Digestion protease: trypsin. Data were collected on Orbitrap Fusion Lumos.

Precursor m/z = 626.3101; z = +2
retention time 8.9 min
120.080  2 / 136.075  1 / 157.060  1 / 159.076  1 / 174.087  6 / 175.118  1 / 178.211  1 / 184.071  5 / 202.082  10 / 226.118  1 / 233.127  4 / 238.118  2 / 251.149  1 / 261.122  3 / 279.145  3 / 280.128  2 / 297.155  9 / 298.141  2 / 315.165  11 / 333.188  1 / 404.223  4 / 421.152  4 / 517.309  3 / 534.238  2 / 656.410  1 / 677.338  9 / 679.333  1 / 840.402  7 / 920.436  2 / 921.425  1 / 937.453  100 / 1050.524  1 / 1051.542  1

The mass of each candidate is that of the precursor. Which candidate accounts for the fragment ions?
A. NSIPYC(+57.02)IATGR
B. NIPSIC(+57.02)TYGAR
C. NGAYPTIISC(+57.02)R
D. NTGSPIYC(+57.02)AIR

Answer: A
The matched b and y ions number 10 for A, 2 for B, 1 for C and 1 for D.

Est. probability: 99%
Peak assignments: 937.453 = y8 | 315.165 = b3 | 202.082 = b2 | 297.155 = b3-H2O | 677.338 = y6 | 840.402 = y7 | 174.087 = a2 | 184.071 = b2-H2O | 233.127 = int. PY-CO | 404.223 = y4 | 421.152 = int. PYC(+57.02) | 517.309 = y5 | 261.122 = int. PY | 298.141 = b3-NH3 | 534.238 = int. IPYC(+57.02) | 920.436 = y8-NH3 | 175.118 = y1 | 333.188 = y3 | 159.076 = int. TG | 136.075 = Imm-Y | 1050.524 = y9